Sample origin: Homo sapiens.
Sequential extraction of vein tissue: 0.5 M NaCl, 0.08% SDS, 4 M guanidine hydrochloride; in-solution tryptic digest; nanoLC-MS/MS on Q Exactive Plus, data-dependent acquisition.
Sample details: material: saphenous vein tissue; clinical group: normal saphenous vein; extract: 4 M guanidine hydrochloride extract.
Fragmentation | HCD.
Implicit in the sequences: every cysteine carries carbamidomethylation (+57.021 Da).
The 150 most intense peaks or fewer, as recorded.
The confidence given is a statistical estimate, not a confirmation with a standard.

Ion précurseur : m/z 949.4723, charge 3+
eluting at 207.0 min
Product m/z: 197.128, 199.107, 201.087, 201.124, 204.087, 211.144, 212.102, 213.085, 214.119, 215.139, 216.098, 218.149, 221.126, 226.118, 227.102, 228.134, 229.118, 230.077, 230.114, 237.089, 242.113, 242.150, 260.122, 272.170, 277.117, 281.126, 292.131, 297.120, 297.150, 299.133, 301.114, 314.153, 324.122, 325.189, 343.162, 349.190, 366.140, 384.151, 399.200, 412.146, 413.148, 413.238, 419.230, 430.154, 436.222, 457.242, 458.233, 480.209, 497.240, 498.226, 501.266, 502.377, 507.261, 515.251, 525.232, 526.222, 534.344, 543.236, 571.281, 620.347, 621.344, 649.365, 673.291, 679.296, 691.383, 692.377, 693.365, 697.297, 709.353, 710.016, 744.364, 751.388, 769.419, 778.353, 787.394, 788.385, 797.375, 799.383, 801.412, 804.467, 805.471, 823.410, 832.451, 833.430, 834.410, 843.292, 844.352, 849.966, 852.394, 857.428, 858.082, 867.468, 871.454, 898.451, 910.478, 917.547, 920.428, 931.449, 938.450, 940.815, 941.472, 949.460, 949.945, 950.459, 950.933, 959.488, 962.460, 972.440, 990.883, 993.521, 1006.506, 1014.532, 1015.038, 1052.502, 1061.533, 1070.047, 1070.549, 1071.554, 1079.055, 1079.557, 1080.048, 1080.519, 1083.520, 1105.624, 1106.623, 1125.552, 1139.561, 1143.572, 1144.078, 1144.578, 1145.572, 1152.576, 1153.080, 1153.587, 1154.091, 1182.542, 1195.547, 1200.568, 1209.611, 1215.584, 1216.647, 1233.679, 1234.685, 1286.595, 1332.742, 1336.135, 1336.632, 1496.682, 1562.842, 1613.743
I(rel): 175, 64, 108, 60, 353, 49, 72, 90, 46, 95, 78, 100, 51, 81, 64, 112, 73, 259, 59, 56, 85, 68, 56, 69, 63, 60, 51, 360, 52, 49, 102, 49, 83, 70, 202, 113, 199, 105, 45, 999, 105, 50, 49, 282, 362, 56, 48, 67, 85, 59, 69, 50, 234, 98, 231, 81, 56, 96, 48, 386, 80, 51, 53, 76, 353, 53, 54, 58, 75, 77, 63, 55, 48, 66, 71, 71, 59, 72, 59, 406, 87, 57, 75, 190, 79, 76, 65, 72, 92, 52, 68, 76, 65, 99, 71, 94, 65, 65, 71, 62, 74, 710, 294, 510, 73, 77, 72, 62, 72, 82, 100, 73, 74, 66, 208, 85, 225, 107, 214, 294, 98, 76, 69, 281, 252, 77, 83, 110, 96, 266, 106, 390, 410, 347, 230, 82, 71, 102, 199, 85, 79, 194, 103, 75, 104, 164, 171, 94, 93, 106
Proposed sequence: EANDLFENTNHTQVQSTLLALASMAK, probability 0.99
Modifications: none
Calculated monoisotopic mass: 2845.3916 Da
Share of listed intensity explained: 50%
Cleavages seen: 17 of 25
Protein's organism: Homo sapiens
Measured neutral mass: 2845.395 Da
Residues the ladder does not order: E1-A2, N3-D4, N8-N10, H11-Q13, S16-T17, A25-K26
Labelled peaks:
b4-H2O 412.146
y21^2+ isotope 1153.080
y8 804.467
y21^2+ 1152.576
y6 620.347
y4 436.222
b3-H2O 297.120
y7 691.383
y21^2+ 2nd isotope 1153.587
y20^2+ isotope 1079.557
b4 430.154
y11 1105.624
int(ND) 230.077
y11 isotope 1106.623
y5 507.261
b5-H2O 525.232
y21^2+ 3rd isotope 1154.091
y20-NH3^2+ 1070.549
y20^2+ 1079.055
int(NDL) 343.162
y12 1233.679
int(TL-H2O) 197.128
y3 349.190
int(QV) 228.134
y21-H2O^2+ 1143.572
b2 201.087
b14 1613.743
b4-H2O isotope 413.148
y13 1332.742
y12 isotope 1234.685
int(AND) 301.114
y2 218.149
b5 543.236
y21-H2O^2+ isotope 1144.078
int(TL) 215.139
y9 917.547
y8 isotope 805.471
y20-H2O^2+ 1070.047
b5-NH3 526.222
y12-NH3 1216.647
int(NT) 216.098
y19^2+ isotope 1015.038
y19^2+ 1014.532
int(DL) 229.118
y16^2+ 849.966
int(TQ-H2O) 212.102
int(FE) 277.117
y2-NH3 201.124
int(TQ) 230.114
int(TQVQ) 457.242
b6-NH3 673.291